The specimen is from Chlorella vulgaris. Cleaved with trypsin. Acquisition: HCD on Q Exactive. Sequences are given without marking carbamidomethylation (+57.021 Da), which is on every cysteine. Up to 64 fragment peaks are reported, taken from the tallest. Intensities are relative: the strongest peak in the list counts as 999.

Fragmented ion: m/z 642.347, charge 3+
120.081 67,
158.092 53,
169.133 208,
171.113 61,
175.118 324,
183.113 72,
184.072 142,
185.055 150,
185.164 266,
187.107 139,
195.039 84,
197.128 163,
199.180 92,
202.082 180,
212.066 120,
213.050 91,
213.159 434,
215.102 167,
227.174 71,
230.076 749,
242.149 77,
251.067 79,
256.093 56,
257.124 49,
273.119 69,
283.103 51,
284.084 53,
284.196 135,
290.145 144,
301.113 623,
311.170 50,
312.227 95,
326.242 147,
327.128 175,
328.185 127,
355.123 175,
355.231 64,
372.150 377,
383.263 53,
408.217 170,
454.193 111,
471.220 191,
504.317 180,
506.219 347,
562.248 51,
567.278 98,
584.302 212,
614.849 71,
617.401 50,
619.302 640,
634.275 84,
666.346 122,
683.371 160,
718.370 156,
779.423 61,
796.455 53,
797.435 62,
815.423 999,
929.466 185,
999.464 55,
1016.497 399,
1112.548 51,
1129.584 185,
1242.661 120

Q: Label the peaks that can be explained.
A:
- 158.092: y1-17
- 169.133: internal-PV-28
- 171.113: internal-AV
- 175.118: y1
- 185.164: internal-VL-28
- 197.128: internal-PV
- 199.180: internal-LL-28
- 202.082: a2
- 212.066: b2-18
- 213.050: b2-17
- 213.159: internal-VL
- 227.174: internal-LL
- 230.076: b2
- 242.149: internal-AAV
- 257.124: internal-NAA
- 273.119: a3
- 283.103: b3-18
- 284.084: b3-17
- 284.196: internal-AVL
- 290.145: y2
- 301.113: b3
- 311.170: internal-NPV
- 312.227: internal-VLV
- 326.242: internal-LVL
- 355.123: b4-17
- 355.231: internal-AAVL
- 372.150: b4
- 383.263: internal-AVLV
- 408.217: y7^2
- 454.193: b5-17
- 471.220: b5
- 506.219: y4
- 567.278: b6-17
- 584.302: b6
- 619.302: y5
- 666.346: b7-17
- 683.371: b7
- 718.370: y6
- 779.423: b8-17
- 796.455: b8
- 815.423: y7
- 929.466: y8
- 999.464: y9-17
- 1016.497: y9
- 1112.548: y10-17
- 1129.584: y10
- 1242.661: y11

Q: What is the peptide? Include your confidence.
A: DNAAVLVLLSNPVISEDR
How sure: 0.98
Competing matches: none found